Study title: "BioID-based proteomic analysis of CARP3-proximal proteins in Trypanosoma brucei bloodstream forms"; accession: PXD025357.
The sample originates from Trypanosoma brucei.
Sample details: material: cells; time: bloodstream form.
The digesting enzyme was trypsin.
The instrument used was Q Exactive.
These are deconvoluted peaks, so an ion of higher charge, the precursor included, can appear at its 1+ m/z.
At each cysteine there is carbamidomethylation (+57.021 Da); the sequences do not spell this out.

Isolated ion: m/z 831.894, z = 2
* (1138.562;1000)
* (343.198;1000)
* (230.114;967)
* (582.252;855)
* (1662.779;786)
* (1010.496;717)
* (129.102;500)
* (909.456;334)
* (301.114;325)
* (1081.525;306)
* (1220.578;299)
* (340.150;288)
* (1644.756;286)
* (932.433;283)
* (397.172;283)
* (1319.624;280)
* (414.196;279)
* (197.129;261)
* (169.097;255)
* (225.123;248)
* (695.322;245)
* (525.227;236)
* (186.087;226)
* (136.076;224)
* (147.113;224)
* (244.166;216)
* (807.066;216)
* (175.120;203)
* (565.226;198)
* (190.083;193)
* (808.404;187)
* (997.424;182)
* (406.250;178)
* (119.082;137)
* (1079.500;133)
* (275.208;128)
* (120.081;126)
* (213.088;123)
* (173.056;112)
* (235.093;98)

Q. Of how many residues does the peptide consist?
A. Length: 15 residues.

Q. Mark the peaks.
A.
m/z 147.113: y_1
m/z 275.208: y_2
m/z 406.250: y_3
m/z 695.322: y_5
m/z 808.404: y_6
m/z 909.456: y_7
m/z 1010.496: y_8
m/z 1138.562: y_10
m/z 225.123: b_2
m/z 340.150: b_3
m/z 397.172: b_4
m/z 525.227: b_5
m/z 582.252: b_6
m/z 129.102: y_1-H2O
m/z 565.226: b_6-NH3
m/z 197.129: a_2
m/z 1662.779: prec
m/z 173.056: internal-DG
m/z 186.087: internal-GQ
m/z 230.114: internal-GAT
m/z 301.114: internal-DGQ
m/z 414.196: internal-LDGQ

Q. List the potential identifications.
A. (pyro)-QLDGQGATTLCEMKK - 0.99